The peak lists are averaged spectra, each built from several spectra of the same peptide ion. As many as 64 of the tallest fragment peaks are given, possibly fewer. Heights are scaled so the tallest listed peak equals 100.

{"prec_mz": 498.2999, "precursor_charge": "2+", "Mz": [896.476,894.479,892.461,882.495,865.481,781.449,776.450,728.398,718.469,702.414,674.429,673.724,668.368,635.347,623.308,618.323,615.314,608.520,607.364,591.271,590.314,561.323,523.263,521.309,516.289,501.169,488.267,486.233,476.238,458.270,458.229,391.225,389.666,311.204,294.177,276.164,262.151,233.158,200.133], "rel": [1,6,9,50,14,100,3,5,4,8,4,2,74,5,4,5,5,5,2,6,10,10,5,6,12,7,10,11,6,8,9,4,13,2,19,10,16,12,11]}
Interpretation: LTLFNLFK
Match confidence: high, 99%
Modifications: none | Formula: C50H78N10O11 | Bonds covered: 5 of 7
Annotation: 276.164 = y2-H2O | 294.177 = y2 | 391.225 = y6 2+ | 476.238 = int(TLFN) | 521.309 = y4 | 668.368 = y5 | 702.414 = b6 | 781.449 = y6 | 865.481 = y7-NH3 | 882.495 = y7

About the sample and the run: In terms of species, the sample is from Zea mays. Peptides were fragmented with CID.